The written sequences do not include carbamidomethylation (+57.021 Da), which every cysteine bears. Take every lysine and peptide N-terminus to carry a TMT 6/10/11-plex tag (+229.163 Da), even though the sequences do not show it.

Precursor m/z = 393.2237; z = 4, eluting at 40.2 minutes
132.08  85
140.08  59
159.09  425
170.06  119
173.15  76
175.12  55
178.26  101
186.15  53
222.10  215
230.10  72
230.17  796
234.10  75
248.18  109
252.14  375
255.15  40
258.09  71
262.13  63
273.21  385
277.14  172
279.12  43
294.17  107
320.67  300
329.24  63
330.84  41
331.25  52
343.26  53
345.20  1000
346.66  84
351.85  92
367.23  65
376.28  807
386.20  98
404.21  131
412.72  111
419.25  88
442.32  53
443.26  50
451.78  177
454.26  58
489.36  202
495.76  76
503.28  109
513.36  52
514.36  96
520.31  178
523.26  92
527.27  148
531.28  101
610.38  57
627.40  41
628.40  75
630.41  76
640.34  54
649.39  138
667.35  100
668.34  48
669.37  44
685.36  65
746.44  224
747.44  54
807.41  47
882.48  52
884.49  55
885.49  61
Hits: {"DWHRPCLK": "99%"}
Formula: C65[13C]8H114N18[15N]2O16S
Error: +0.3 ppm
Intensity explained: 54%
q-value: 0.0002
Peak labels: immonium W = 159.09; internal-PC-CO = 230.10; tag ion = 230.17; internal-PC = 258.09; internal-HR = 294.17; b1+ = 345.20; y1+ = 376.28; b4-NH3++ = 404.21; b4++ = 412.72; y5-NH3++ = 443.26; y5++ = 451.78; y2+ = 489.36; a2+ = 503.28; y6++ = 520.31; b2+ = 531.28; a3+ = 640.34; y3+ = 649.39; b3+ = 668.34; y4+ = 746.44; b4-NH3+ = 807.41

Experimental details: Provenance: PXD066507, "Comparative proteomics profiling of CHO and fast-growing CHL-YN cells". The sample derives from Cricetulus griseus. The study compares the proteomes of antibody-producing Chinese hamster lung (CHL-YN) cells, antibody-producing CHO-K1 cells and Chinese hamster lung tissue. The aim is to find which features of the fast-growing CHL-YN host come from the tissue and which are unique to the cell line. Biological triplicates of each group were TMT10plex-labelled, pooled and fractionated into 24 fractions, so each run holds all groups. Sample conditions: tmt channels: CHO-K1-IgG cells, CHL-YN-IgG cells, lung tissue (triplicates); fraction: 12. Digestion protease: trypsin. Instrument: Orbitrap Fusion Lumos, HCD.